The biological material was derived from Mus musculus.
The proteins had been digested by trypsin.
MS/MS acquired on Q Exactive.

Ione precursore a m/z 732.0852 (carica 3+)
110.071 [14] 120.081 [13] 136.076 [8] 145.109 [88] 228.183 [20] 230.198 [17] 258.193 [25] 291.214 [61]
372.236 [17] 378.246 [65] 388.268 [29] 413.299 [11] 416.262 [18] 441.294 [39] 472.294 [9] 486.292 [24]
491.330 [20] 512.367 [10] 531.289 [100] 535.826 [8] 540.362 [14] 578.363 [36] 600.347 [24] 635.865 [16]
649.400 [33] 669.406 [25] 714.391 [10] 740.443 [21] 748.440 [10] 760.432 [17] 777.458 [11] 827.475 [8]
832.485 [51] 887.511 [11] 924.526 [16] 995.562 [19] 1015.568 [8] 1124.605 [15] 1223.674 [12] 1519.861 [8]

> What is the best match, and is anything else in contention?
#1 (+144.10)-ISADPAK(+144.10)VEAFQASLSK(+144.10)	99%

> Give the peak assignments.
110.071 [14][n/a] 120.081 [13][imm F] 136.076 [8][n/a] 145.109 [88][whole tag] 228.183 [20][n/a] 230.198 [17][a1] 258.193 [25][b1] 291.214 [61][y1]
372.236 [17][n/a] 378.246 [65][y2] 388.268 [29][a3] 413.299 [11][n/a] 416.262 [18][b3] 441.294 [39][int. PAK(+144.10)] 472.294 [9][n/a] 486.292 [24][b7²⁺]
491.330 [20][y3] 512.367 [10][n/a] 531.289 [100][b4] 535.826 [8][b8²⁺] 540.362 [14][int. PAK(+144.10)V] 578.363 [36][y4] 600.347 [24][b9²⁺] 635.865 [16][b10²⁺]
649.400 [33][y5] 669.406 [25][int. PAK(+144.10)VE] 714.391 [10][n/a] 740.443 [21][int. PAK(+144.10)VEA] 748.440 [10][y11²⁺] 760.432 [17][y6-NH3] 777.458 [11][y6] 827.475 [8][n/a]
832.485 [51][y13²⁺] 887.511 [11][n/a] 924.526 [16][y7] 995.562 [19][y8] 1015.568 [8][n/a] 1124.605 [15][y9] 1223.674 [12][y10] 1519.861 [8][n/a]

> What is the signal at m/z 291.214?
The peak at m/z 291.214 comes from y1, that is, the last residue (K), charge 1+.